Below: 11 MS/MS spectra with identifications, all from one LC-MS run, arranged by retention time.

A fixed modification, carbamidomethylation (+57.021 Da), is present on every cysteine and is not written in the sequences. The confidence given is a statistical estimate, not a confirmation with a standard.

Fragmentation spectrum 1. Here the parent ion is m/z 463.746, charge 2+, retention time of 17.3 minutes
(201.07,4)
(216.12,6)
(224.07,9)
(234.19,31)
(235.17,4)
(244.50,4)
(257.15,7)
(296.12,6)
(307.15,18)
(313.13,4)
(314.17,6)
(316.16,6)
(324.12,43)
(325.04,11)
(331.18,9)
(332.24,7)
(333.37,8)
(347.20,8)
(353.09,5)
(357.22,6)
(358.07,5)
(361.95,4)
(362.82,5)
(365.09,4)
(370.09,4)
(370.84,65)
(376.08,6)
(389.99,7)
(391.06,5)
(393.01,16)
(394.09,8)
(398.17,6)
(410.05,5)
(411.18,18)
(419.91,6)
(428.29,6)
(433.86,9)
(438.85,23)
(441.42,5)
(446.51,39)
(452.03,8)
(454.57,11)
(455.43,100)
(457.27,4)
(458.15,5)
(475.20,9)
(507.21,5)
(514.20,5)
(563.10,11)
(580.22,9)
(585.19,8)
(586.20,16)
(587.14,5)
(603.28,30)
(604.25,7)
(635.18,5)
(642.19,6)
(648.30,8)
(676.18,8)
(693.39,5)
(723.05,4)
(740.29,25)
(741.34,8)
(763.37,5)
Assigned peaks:
m/z 234.19: y2 +SK
m/z 347.20: y3 +I
m/z 475.20: y4 +Q
m/z 603.28: y5 +Q
m/z 740.29: y6 +H
m/z 370.84: y6++
m/z 324.12: b2 +WH
m/z 452.03: b3 +Q
m/z 580.22: b4 +Q
m/z 693.39: b5 +I
m/z 216.12: y2-H2O
m/z 457.27: y4-H2O
m/z 458.15: y4-NH3
m/z 585.19: y5-H2O
m/z 586.20: y5-NH3
m/z 563.10: b4-NH3
m/z 676.18: b5-NH3
m/z 763.37: b6-NH3
m/z 296.12: a2
m/z 454.57: prec-H2O++
m/z 587.14: y5-NH3 isotope
m/z 604.25: y5 isotope
m/z 741.34: y6 isotope
Candidate: WHQQISK (confident)
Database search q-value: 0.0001 | Protein's organism: Bacillus subtilis

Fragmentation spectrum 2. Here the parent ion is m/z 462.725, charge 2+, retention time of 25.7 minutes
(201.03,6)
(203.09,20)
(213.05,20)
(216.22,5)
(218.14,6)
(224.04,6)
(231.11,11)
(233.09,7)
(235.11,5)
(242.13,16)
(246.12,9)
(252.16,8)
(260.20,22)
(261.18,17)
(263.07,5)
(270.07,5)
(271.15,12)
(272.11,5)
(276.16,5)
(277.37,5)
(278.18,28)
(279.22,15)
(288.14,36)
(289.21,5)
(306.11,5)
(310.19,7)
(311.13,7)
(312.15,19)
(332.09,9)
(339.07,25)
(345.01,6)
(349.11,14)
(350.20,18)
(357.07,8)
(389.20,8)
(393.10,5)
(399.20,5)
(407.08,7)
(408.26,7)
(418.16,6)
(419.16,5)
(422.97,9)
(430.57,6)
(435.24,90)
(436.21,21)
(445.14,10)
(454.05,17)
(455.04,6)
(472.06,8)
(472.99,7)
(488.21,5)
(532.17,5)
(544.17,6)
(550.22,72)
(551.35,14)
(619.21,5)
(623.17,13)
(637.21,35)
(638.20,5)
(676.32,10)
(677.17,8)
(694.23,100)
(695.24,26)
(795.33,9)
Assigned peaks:
m/z 288.14: y2 +IR
m/z 435.24: y3 +F
m/z 550.22: y4 +D
m/z 694.23: y6 +GS
m/z 795.33: y7 +T
m/z 231.11: b2 +ET
m/z 271.15: y2-NH3
m/z 418.16: y3-NH3
m/z 532.17: y4-H2O
m/z 676.32: y6-H2O
m/z 213.05: b2-H2O
m/z 270.07: b3-H2O
m/z 357.07: b4-H2O
m/z 472.06: b5-H2O
m/z 203.09: a2
m/z 260.20: a3
m/z 637.21: y5 or b6
m/z 436.21: y3 isotope
m/z 551.35: y4 isotope
m/z 695.24: y6 isotope
Candidate: ETGSDFIR (confident)
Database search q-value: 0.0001 | Protein's organism: Bacillus subtilis

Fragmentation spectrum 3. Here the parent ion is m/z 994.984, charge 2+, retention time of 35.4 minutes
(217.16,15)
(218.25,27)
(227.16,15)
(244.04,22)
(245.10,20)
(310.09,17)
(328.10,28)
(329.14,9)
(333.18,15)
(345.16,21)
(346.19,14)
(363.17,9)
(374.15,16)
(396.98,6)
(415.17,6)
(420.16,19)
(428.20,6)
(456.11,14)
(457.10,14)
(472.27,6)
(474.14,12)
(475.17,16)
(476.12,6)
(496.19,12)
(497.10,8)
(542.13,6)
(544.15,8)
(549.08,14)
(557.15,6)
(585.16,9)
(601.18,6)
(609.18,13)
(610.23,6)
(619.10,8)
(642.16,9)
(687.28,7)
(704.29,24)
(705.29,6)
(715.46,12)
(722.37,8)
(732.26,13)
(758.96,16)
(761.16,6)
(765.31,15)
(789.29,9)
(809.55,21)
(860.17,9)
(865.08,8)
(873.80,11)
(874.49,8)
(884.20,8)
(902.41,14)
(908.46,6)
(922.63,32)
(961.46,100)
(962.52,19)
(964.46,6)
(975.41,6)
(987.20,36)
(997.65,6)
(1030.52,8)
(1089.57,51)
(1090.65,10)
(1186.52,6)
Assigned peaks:
m/z 218.25: y2 +AK
m/z 333.18: y3 +D
m/z 496.19: y4 +Y
m/z 722.37: y6 +LL
m/z 474.14: b4
m/z 328.10: b3-H2O
m/z 456.11: b4-H2O
m/z 997.65: b9-H2O
m/z 609.18: y5 or y10++
Candidate: ETDQISVNQDHLLYDAK (probable)
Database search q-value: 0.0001 | Protein's organism: Bacillus subtilis

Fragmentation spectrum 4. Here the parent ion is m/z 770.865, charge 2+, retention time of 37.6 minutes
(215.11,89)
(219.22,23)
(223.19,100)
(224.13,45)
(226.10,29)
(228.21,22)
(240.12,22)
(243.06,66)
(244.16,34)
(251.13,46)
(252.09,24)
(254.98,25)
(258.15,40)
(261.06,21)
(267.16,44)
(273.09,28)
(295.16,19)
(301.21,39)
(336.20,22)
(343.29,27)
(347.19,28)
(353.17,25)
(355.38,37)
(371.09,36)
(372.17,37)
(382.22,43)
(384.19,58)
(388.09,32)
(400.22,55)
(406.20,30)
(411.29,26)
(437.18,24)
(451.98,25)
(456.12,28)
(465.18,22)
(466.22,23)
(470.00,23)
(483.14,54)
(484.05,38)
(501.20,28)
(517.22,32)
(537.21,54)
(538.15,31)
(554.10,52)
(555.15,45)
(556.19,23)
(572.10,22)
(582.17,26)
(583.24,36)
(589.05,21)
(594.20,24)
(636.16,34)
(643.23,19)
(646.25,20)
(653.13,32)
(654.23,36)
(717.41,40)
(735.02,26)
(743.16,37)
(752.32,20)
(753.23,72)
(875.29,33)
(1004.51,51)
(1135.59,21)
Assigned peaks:
m/z 347.19: y3 +AEK
m/z 517.22: y5 +GI
m/z 646.25: y6 +E
m/z 717.41: y7 +A
m/z 875.29: y9 +SA
m/z 1004.51: y10 +E
m/z 1135.59: y11 +M
m/z 243.06: b2 +EI
m/z 406.20: b3 +Y
m/z 537.21: b4 +M
m/z 753.23: b6 +ES
m/z 226.10: b2-NH3
m/z 388.09: b3-H2O
m/z 215.11: a2
Candidate: EIYMESAAEGIAEK (confident)
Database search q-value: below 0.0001 | Protein's organism: Bacillus subtilis

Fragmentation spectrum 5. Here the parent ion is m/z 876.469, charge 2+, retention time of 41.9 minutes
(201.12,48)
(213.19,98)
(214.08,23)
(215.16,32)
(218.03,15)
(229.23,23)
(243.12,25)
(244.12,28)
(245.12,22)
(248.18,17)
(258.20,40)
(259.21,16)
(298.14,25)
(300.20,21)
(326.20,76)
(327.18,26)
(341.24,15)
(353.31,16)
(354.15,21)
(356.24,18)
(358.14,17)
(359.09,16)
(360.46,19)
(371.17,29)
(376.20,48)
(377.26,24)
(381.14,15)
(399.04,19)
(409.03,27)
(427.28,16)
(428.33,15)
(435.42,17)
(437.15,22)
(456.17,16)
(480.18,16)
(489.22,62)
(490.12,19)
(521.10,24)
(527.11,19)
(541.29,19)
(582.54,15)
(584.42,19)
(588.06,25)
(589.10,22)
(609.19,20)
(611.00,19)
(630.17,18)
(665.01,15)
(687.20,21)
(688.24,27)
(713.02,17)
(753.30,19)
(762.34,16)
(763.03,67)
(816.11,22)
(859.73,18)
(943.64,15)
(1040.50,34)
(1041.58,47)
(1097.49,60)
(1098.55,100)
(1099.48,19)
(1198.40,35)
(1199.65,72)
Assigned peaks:
m/z 376.20: y3 +SNR
m/z 489.22: y4 +L
m/z 588.06: y5 +V
m/z 687.20: y6 +V
m/z 943.64: y8 +QQ
m/z 1040.50: y9 +P
m/z 1097.49: y10 +G
m/z 1198.40: y11 +T
m/z 762.34: y14++ +PDL
m/z 229.23: b2 +EV
m/z 326.20: b3 +P
m/z 358.14: y3-H2O
m/z 201.12: a2
m/z 298.14: a3
m/z 490.12: y4 isotope
Candidate: EVPDLTGPQQVVLSNR (confident)
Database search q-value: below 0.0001 | Protein's organism: Bacillus subtilis

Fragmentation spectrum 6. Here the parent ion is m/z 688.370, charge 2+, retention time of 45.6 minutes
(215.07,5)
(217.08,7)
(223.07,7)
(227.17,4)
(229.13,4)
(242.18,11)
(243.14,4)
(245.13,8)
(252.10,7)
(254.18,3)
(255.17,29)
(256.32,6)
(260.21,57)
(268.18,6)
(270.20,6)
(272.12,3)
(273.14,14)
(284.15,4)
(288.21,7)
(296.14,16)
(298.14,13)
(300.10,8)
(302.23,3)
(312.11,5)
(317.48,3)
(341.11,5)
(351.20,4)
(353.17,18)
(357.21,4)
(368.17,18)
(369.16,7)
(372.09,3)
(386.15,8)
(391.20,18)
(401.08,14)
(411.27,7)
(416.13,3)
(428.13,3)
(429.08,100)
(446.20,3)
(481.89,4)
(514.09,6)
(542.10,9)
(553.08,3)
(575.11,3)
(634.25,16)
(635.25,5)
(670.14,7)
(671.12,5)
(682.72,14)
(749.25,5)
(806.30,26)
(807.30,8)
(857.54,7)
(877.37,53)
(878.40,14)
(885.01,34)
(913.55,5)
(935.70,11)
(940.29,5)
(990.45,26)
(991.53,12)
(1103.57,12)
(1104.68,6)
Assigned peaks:
m/z 288.21: y2 +LR
m/z 416.13: y3 +Q
m/z 634.25: y5 +AF
m/z 749.25: y6 +D
m/z 806.30: y7 +G
m/z 877.37: y8 +A
m/z 990.45: y9 +I
m/z 1103.57: y10 +L
m/z 273.14: b3 +NGT
m/z 386.15: b4 +L
m/z 270.20: y2-H2O
m/z 255.17: b3-H2O
m/z 368.17: b4-H2O
m/z 245.13: a3
m/z 635.25: y5 isotope
m/z 807.30: y7 isotope
m/z 878.40: y8 isotope
m/z 991.53: y9 isotope
m/z 1104.68: y10 isotope
Candidate: NGTLIAGDAFQLR (confident)
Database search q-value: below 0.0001 | Protein's organism: Bacillus subtilis

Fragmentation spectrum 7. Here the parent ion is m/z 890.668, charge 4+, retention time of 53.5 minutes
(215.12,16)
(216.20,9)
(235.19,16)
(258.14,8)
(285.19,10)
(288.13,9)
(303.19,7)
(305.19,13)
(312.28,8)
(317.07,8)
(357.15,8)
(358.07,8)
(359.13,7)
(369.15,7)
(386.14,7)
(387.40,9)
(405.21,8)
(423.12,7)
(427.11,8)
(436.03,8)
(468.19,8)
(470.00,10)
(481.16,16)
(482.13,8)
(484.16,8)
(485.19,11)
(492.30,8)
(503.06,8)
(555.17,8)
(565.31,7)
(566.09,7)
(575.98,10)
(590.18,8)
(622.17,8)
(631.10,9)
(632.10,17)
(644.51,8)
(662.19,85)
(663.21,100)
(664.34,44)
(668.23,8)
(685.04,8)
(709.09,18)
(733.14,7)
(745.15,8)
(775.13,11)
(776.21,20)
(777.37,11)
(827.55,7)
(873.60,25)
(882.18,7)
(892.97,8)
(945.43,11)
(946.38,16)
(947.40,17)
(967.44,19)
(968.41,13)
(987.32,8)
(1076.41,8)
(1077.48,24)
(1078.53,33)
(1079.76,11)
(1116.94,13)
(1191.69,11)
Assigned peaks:
m/z 632.10: y5
m/z 967.44: y8 +PHT
m/z 215.12: b2 +TL
m/z 631.10: b6
m/z 685.04: b12++
m/z 258.14: y2-NH3
m/z 968.41: y8 isotope
Candidate: TLSTVEHPQYIVFCDFDETYFPHTIDEQK (probable)
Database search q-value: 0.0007 | Protein's organism: Bacillus subtilis

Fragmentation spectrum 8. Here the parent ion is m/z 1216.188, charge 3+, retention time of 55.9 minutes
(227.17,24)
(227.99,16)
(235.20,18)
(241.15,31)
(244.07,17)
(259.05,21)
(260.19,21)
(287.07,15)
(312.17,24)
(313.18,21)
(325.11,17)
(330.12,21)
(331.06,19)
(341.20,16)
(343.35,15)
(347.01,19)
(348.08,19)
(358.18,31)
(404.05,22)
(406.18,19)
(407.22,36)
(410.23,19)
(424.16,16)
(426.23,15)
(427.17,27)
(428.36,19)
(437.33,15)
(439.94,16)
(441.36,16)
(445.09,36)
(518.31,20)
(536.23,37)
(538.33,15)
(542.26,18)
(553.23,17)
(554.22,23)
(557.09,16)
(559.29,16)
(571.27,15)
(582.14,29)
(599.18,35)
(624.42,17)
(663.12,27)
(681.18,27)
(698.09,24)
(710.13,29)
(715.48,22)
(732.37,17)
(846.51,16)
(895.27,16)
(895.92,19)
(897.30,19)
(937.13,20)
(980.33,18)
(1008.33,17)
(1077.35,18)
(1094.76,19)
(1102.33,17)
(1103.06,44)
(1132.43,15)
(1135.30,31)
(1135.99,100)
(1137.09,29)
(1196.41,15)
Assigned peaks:
m/z 260.19: y2 +LK
m/z 407.22: y3 +F
m/z 536.23: y4 +E
m/z 426.23: y6++ +WE
m/z 980.33: y7 +E
m/z 1135.99: y19++
m/z 259.05: b3 +NGS
m/z 330.12: b4 +A
m/z 445.09: b5 +D
m/z 559.29: b6 +N
m/z 358.18: b8++ +GV
m/z 518.31: y4-H2O
m/z 241.15: b3-H2O
m/z 599.18: b7-NH3
Candidate: NGSADNGVSSFDPEPASAAYQSHFDDEWEEFLK (probable)
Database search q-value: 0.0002 | Protein's organism: Bacillus subtilis

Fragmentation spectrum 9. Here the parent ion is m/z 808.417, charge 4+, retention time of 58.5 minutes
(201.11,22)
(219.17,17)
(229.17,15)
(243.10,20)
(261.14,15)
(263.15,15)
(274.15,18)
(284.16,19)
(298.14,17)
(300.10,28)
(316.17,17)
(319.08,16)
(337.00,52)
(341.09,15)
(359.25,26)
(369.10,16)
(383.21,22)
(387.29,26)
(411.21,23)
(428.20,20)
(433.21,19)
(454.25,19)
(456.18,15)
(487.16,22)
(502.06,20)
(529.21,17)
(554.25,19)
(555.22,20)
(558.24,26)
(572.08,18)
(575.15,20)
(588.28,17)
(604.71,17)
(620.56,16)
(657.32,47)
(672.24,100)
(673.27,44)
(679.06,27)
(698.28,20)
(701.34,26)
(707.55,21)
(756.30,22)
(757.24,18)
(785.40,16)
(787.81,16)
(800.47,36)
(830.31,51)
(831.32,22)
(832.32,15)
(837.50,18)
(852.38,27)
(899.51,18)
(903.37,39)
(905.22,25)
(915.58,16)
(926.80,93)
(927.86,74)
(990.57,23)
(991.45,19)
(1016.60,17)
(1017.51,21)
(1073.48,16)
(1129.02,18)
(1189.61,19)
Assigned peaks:
m/z 359.25: y3 +LAR
m/z 575.15: y5 +TD
m/z 672.24: y6 +P
m/z 337.00: y6++
m/z 830.31: y8 +GT
m/z 990.57: y9 +C
m/z 1016.60: y20++
m/z 300.10: b3 +GEL
m/z 502.06: b5 +SD
m/z 785.40: b8 +PSV
m/z 558.24: y5-NH3
m/z 369.10: b4-H2O
m/z 387.29: b4 or y7++
m/z 673.27: y6 isotope
m/z 831.32: y8 isotope
Candidate: GELSDPSVTALELAAALHPTPAVCGTPTDLAR (probable)
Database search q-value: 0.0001 | Protein's organism: Bacillus subtilis

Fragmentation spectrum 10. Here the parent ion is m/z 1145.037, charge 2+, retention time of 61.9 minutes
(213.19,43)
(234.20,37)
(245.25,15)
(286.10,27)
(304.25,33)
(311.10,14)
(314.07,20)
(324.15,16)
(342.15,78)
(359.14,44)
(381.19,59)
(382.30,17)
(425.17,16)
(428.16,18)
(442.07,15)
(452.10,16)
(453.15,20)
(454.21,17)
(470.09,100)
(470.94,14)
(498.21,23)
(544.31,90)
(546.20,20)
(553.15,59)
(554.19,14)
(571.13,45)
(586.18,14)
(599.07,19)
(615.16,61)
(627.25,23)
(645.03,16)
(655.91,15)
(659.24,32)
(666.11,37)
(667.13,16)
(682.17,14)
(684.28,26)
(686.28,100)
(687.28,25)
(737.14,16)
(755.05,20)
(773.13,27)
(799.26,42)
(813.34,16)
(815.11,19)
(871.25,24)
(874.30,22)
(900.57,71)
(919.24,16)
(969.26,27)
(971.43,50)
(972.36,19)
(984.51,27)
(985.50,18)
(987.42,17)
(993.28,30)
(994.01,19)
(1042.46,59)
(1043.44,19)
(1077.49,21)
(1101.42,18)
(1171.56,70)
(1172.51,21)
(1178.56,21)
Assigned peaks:
m/z 234.20: y2 +SK
m/z 381.19: y3 +F
m/z 544.31: y4 +Y
m/z 615.16: y5 +A
m/z 686.28: y6 +A
m/z 799.26: y7 +I
m/z 900.57: y8 +T
m/z 971.43: y9 +A
m/z 1042.46: y10 +A
m/z 1171.56: y11 +E
m/z 586.18: y11++
m/z 304.25: b3 +SSE
m/z 645.03: b6 +PDE
m/z 773.13: b7 +Q
m/z 874.30: b8 +T
m/z 987.42: b9 +I
m/z 286.10: b3-H2O
m/z 498.21: b5-H2O
m/z 627.25: b6-H2O
m/z 969.26: b9-H2O
m/z 1101.42: b10-NH3 or y20++
m/z 382.30: y3 isotope
m/z 687.28: y6 isotope
m/z 972.36: y9 isotope
m/z 1043.44: y10 isotope
m/z 1172.51: y11 isotope
Candidate: SSEPDEQTIMEAATIAAYFSK (confident)
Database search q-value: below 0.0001 | Protein's organism: Bacillus subtilis

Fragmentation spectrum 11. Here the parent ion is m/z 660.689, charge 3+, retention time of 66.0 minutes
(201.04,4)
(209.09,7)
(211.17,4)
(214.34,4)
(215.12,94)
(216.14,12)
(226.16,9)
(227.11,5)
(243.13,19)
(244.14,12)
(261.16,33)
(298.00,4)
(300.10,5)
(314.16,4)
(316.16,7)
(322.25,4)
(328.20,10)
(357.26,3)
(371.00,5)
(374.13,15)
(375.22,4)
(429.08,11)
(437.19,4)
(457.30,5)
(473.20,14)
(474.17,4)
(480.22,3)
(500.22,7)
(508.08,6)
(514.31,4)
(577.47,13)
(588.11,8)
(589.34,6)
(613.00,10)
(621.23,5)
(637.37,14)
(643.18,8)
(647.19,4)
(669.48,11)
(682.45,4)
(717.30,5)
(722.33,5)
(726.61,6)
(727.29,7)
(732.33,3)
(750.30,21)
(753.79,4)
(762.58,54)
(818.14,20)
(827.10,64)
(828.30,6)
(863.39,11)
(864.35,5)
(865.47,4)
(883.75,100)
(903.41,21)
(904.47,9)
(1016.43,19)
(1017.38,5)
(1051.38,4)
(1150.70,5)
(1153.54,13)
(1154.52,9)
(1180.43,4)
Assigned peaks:
m/z 261.16: y2 +NK
m/z 374.13: y3 +L
m/z 473.20: y4 +V
m/z 588.11: y5 +D
m/z 717.30: y6 +E
m/z 903.41: y7 +W
m/z 1016.43: y8 +I
m/z 1153.54: y9 +H
m/z 577.47: y9++
m/z 613.00: y10++ +A
m/z 669.48: y11++ +L
m/z 762.58: y13++ +AD
m/z 827.10: y14++ +E
m/z 883.75: y15++ +I
m/z 215.12: b2 +TL
m/z 328.20: b3 +I
m/z 457.30: b4 +E
m/z 643.18: b6 +AD
m/z 243.13: y2-H2O
m/z 818.14: y14-H2O++
m/z 300.10: a3
m/z 375.22: y3 isotope
m/z 474.17: y4 isotope
m/z 904.47: y7 isotope
m/z 1017.38: y8 isotope
m/z 1154.52: y9 isotope
Candidate: TLIEADLAHIWEDVLNK (confident)
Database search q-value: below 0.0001 | Protein's organism: Bacillus subtilis

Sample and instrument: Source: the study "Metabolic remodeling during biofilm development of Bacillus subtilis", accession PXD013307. The sample is from Bacillus subtilis subsp. subtilis NCIB 3610 = ATCC 6051 = DSM 10. Sample conditions: strain: NCIB 3610; material: pellicle biofilm cells; time: 32 h. Proteolysis was carried out with trypsin. Fragmentation was done with HCD. Fragment masses are of low resolution, good to about 0.5 m/z.